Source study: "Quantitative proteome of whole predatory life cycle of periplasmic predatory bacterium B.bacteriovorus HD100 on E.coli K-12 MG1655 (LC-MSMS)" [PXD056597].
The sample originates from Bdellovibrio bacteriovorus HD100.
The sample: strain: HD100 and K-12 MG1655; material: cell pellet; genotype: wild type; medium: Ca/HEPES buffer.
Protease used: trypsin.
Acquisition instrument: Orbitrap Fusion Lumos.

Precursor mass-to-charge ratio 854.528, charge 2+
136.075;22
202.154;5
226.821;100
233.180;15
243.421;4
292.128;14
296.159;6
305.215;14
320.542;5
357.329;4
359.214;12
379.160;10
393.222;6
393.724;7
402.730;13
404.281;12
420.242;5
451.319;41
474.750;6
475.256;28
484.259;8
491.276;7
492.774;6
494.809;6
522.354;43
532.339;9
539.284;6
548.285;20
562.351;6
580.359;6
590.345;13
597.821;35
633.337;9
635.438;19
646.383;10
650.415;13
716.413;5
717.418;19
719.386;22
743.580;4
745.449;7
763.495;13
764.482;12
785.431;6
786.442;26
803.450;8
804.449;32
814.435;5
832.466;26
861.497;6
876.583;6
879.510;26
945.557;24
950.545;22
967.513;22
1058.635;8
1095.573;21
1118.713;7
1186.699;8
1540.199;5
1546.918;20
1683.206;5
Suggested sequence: [+304.2071]-DAVEIIIQAK[+304.2071]
Confidence: very high, 99%
PTMs: a TMTpro tag on the N-terminus and a TMTpro tag on K10; Molecular formula: C65[13C]14H136N14[15N]4O22; Calculated mass: 1707.0428 Da; Intensity explained: 28%; Bonds covered: 9 of 9; From protein: HNH endonuclease (Bd2091, Q6MLC2); Location: 134-143; Species: Bdellovibrio bacteriovorus; Order not shown by the fragments: none
Annotated peaks:
| m/z | ion |
|---|---|
| 522.35 | y2 |
| 451.32 | y1 |
| 832.47 | b5 |
| 945.56 | b6 |
| 719.39 | b4 |
| 305.22 | whole tag |
| 763.50 | y4 |
| 650.42 | y3 |
| 590.35 | b3 |
| 1186.70 | b8 |
| 1058.64 | b7 |
| 491.28 | b2 |
| 1118.71 | y7 |
| 562.35 | a3 |
| 876.58 | y5 |
| 420.24 | b1 |
Probably mixed in: [+304.2071]-VQNASYQVAAYLADEIAK[+304.2071], charge 3, m/z 854.80; its peaks: b2 532.34, y3 635.44, b3 646.38, b4 717.42, y4 764.48, b5 804.45, y5 879.51, y6 950.55, b6 967.51, b7 1095.57